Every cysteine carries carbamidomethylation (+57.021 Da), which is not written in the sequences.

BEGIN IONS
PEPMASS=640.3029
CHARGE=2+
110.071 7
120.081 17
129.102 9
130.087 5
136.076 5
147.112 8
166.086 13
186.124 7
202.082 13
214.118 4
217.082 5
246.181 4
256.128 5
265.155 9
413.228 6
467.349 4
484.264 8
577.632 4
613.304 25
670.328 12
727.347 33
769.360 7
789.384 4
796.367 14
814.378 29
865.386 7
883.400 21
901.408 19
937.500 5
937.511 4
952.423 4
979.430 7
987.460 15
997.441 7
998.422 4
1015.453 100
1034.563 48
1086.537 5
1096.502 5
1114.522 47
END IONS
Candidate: RQQAEGGSSNVF
Probability: 99%
Intensity explained: 74%
Backbone bonds with an ion: 9 of 11
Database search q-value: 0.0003
Protein: Myosin regulatory light chain 2, skeletal muscle isoform B (mylpfb, Q66I73)
Location: 9-20
Species: Danio rerio
Precursor neutral mass: 1278.591 Da
Residues whose order the peaks leave open: R1-Q3
Peaks accounted for: 166.086 (y1), 265.155 (y2), 413.228 (b3), 484.264 (b4), 613.304 (b5), 670.328 (b6), 727.347 (b7), 814.378 (b8), 901.408 (b9), 1015.453 (b10), 1114.522 (b11), 796.367 (b8-H2O), 883.400 (b9-H2O), 997.441 (b10-H2O), 998.422 (b10-NH3), 1096.502 (b11-H2O), 987.460 (a10), 186.124 (int(NV-CO)), 202.082 (int(SN)), 214.118 (int(NV)), 120.081 (imm F)

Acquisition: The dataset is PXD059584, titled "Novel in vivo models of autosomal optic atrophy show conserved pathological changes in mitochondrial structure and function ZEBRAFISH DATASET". The sample under study is from Danio rerio. Conditions of this sample: material: larval heads. Protease: trypsin. Spectrometer: Q Exactive. Fragment peaks have been charge-reduced to 1+ wherever their charge could be determined.